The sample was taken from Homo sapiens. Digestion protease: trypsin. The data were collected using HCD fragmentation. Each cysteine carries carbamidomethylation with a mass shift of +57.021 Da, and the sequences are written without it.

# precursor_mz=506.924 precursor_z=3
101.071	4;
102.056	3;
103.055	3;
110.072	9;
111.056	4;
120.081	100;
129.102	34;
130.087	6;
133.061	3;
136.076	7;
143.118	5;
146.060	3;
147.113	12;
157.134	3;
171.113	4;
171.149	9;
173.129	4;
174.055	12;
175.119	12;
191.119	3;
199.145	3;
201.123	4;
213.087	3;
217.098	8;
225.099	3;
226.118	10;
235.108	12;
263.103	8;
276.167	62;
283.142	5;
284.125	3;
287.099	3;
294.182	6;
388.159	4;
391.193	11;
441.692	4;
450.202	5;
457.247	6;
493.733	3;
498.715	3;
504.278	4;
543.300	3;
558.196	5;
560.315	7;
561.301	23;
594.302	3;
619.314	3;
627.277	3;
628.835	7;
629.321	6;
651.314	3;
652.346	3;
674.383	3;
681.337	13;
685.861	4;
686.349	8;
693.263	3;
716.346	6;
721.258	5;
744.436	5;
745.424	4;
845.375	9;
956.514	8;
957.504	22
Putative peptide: FDGNKPDALGLN[Deamidated]TR (prob. 0.99)
Formula: C65H103N19O23 | Explained intensity: 54% | Cleavages seen: 11 of 13
Ions assigned: y(1) +R 175.119; y(2) +T 276.167; y(3) +N[Deamidated] 391.193; y(4) +L 504.278; y(5) +G 561.301; y(6) +L 674.383; y(7) +A 745.424; y(9) +PD 957.504; y(10)²⁺ +K 543.300; y(12)²⁺ +GN 628.835; y(13)²⁺ +D 686.349; b(2) +FD 263.103; b(8) 845.375; a(2) 235.108; LG-CO internal 143.118; LG internal 171.113; PD internal 213.087; PDA internal 284.125; DGN internal 287.099; Imm-F 120.081